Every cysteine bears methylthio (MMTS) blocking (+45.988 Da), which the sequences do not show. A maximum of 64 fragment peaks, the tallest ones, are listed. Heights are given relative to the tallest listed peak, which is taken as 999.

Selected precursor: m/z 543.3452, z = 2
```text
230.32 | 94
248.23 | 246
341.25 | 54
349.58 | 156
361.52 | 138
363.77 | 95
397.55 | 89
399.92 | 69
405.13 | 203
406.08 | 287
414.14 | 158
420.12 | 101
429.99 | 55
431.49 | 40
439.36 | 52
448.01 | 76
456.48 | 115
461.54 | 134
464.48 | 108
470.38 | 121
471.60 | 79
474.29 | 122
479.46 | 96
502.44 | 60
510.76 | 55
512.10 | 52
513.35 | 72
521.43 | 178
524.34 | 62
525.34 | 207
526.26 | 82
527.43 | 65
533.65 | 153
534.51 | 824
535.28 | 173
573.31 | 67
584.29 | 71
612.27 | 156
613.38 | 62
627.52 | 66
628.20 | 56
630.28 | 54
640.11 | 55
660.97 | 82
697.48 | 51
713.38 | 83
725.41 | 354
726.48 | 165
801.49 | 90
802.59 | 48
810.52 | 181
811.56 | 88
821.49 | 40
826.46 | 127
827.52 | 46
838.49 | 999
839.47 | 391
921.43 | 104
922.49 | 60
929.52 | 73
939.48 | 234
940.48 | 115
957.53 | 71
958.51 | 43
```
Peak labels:
838.49  b7
534.51  precursor-18(2+)
839.47  b7 isotope
725.41  b6
248.23  y2
939.48  b8
726.48  b6 isotope
612.27  b5
474.29  y4
470.38  b8(2+)
940.48  b8 isotope
921.43  b8-18
801.49  y7
929.52  y8
513.35  b4
584.29  a5
573.31  y5
613.38  b5 isotope
697.48  a6
802.59  y7 isotope
821.49  b7-17
Possible identities:
1. RKPMVLITK | secure
Monoisotopic mass: 1084.6791 Da | Error: -3.0 ppm | Matched intensity: 51% | Bonds covered: 7 of 8 | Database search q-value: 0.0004 | Taxon: Bemisia tabaci | Observed mass: 1084.676 Da

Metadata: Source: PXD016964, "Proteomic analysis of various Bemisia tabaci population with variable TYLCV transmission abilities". Biological source: Bemisia tabaci. Recorded for this sample: material: whole adult insects; medium: cotton seedlings. Cleaved with trypsin. Acquired on LTQ Orbitrap Velos. Fragment m/z values are accurate only to about 0.5.